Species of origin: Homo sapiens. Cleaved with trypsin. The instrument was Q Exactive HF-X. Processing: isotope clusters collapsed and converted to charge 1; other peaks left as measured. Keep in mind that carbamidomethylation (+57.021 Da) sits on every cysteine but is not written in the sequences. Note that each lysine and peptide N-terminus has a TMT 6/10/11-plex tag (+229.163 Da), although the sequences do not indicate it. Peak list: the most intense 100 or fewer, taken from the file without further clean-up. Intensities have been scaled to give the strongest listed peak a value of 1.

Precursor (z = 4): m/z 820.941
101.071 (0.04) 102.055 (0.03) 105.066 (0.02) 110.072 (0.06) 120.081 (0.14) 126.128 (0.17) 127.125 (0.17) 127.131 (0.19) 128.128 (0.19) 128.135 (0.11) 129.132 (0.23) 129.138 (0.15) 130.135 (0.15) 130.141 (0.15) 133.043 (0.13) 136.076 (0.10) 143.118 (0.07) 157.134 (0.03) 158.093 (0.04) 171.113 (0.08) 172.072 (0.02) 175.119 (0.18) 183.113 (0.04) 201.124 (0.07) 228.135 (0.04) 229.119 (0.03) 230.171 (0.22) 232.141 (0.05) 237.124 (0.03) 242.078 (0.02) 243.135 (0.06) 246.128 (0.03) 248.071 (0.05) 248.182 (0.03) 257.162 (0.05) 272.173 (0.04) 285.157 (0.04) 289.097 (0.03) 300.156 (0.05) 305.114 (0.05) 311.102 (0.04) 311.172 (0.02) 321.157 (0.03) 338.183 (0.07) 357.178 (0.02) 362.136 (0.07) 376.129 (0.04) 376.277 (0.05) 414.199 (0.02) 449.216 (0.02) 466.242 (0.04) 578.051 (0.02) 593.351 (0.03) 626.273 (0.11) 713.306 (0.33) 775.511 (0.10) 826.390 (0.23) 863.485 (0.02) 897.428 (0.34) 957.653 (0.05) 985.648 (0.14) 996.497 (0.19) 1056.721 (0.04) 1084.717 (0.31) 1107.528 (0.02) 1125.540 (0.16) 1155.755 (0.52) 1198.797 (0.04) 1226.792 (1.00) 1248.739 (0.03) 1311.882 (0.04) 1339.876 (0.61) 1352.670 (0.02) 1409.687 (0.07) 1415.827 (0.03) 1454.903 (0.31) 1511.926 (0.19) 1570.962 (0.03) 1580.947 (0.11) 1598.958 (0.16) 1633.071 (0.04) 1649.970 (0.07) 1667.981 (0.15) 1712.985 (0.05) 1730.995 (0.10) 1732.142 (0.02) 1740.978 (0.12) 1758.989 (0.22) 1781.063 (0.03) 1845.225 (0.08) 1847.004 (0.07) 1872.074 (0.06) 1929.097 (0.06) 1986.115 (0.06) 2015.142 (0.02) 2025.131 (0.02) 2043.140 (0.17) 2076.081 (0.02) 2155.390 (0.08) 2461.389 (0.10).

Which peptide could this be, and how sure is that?
- STKPIVAAIN(+0.98)GSCLGGGLEVAISCQYR: 0.98

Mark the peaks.
* 101.071 = imm(Q)
* 102.055 = imm(E)
* 126.128 = tag reporter
* 127.125 = tag reporter
* 127.131 = tag reporter
* 128.128 = tag reporter
* 128.135 = tag reporter
* 129.132 = tag reporter
* 129.138 = tag reporter
* 130.135 = tag reporter
* 130.141 = tag reporter
* 133.043 = imm(C(cam))
* 136.076 = imm(Y)
* 143.118 = int(VA-CO)
* 158.093 = y(1)-NH3
* 171.113 = int(VA)
* 172.072 = int(GGG)
* 175.119 = y(1)
* 183.113 = int(IS-H2O)
* 201.124 = int(IS)
* 228.135 = int(LGG)
* 229.119 = int(IN(+0.98))
* 230.171 = intact tag
* 243.135 = int(LE)
* 248.071 = int(SC)
* 285.157 = int(LGGG)
* 289.097 = int(CQ)
* 300.156 = int(AIN(+0.98))
* 321.157 = y(2)-NH3
* 338.183 = y(2)
* 357.178 = int(AIN(+0.98)G)
* 376.129 = int(SCQ)
* 449.216 = y(7)²⁺
* 466.242 = y(3)
* 626.273 = y(4)
* 713.306 = y(5)
* 775.511 = b(3)
* 826.390 = y(6)
* 897.428 = y(7)
* 957.653 = a(5)
* 985.648 = b(5)
* 996.497 = y(8)
* 1056.721 = a(6)
* 1084.717 = b(6)
* 1107.528 = y(9)-H2O
* 1125.540 = y(9)
* 1155.755 = b(7)
* 1198.797 = a(8)
* 1226.792 = b(8)
* 1311.882 = a(9)
* 1339.876 = b(9)
* 1352.670 = y(12)
* 1409.687 = y(13)
* 1454.903 = b(10)
* 1511.926 = b(11)
* 1570.962 = a(12)
* 1580.947 = b(12)-H2O
* 1598.958 = b(12)
* 1730.995 = a(13)
* 1740.978 = b(13)-H2O
* 1758.989 = b(13)
* 1872.074 = b(14)
* 1929.097 = b(15)
* 1986.115 = b(16)
* 2015.142 = a(17)
* 2025.131 = b(17)-H2O
* 2043.140 = b(17)

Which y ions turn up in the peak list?
y1, y2, y3, y4, y5, y6, y7, y8, y9, y12 and y13.

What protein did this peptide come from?
Trifunctional enzyme subunit alpha, mitochondrial (HADHA, P40939), residues 133 to 159.

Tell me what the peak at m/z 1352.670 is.
For m/z 1352.670, the assignment is y(12): the last 12 residues (GGLEVAISCQYR), charge 1+.